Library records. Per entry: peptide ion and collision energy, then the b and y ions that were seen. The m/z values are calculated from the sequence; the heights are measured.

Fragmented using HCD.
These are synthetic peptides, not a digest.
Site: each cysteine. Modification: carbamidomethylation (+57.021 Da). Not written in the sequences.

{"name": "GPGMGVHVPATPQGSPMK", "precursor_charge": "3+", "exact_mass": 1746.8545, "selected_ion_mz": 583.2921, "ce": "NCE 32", "peaks": [[147.113,11,"y(1)"],[155.081,18,"b(2)"],[212.103,13,"b(3)"],[278.153,3,"y(2)"],[318.650,11,"b(7)^2"],[324.163,1,"y(6)^2"],[343.143,4,"b(4)"],[368.184,5,"b(8)^2"],[372.689,61,"y(7)^2"],[375.206,22,"y(3)"],[400.165,2,"b(5)"],[416.710,1,"b(9)^2"],[423.213,6,"y(8)^2"],[462.238,6,"y(4)"],[499.233,5,"b(6)"],[502.753,2,"b(11)^2"],[507.258,21,"y(10)^2"],[519.260,25,"y(5)"],[551.279,2,"b(12)^2"],[556.792,2,"y(11)^2"],[625.322,2,"y(12)^2"],[636.292,28,"b(7)"],[647.318,14,"y(6)"],[703.366,4,"y(14)^2"],[735.361,42,"b(8)"],[744.371,100,"y(7)"],[797.397,22,"y(16)^2"],[832.413,4,"b(9)"],[845.419,15,"y(8)"],[903.451,11,"b(10)"],[916.456,8,"y(9)"],[1004.498,17,"b(11)"],[1013.508,76,"y(10)"],[1112.577,7,"y(11)"],[1249.636,2,"y(12)"]]}

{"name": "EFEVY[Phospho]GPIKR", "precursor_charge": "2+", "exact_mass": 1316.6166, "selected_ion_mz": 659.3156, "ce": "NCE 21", "peaks": [[175.119,30,"y(1)"],[277.118,25,"b(2)"],[303.214,6,"y(2)"],[406.161,46,"b(3)"],[456.739,38,"y(7)^2"],[505.229,19,"b(4)"],[513.351,9,"y(4)"],[521.260,83,"y(8)^2"],[570.372,73,"y(5)"],[594.794,46,"y(9)^2"],[748.259,9,"b(5)"],[813.402,100,"y(6)"],[912.470,53,"y(7)"],[1041.513,28,"y(8)"],[1143.512,11,"b(9)"]]}

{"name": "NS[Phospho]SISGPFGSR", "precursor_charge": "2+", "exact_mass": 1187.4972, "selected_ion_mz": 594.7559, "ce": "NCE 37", "peaks": [[175.119,21,"y(1)"],[262.151,5,"y(2)"],[282.150,6,"y(5)^2"],[319.172,14,"y(3)"],[369.081,4,"b(3)"],[466.241,7,"y(4)"],[563.294,31,"y(5)"],[620.315,40,"y(6)"],[707.347,100,"y(7)"],[820.431,34,"y(8)"],[907.463,4,"y(9)"]]}

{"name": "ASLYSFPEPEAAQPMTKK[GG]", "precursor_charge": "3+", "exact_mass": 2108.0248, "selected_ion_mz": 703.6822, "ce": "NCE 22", "peaks": [[131.081,2,"y(1)^2"],[159.076,5,"b(2)"],[261.156,5,"y(1)"],[272.160,11,"b(3)"],[359.699,24,"y(5)^2"],[389.251,3,"y(2)"],[423.729,2,"y(6)^2"],[435.224,10,"b(4)"],[490.298,4,"y(3)"],[522.256,6,"b(5)"],[607.814,25,"y(10)^2"],[621.339,3,"y(4)"],[669.324,9,"b(6)"],[672.335,3,"y(11)^2"],[718.392,85,"y(5)"],[720.861,100,"y(12)^2"],[766.377,2,"b(7)"],[794.395,40,"y(13)^2"],[837.911,52,"y(14)^2"],[846.450,6,"y(6)"],[895.420,5,"b(8)"],[917.487,5,"y(7)"],[919.443,48,"y(15)^2"],[975.985,8,"y(16)^2"],[988.524,4,"y(8)"],[1019.501,1,"y(17)^2"],[1121.515,5,"b(10)"],[1192.552,4,"b(11)"],[1214.620,8,"y(10)"],[1263.589,3,"b(12)"],[1391.648,2,"b(13)"],[1440.715,1,"y(12)"]]}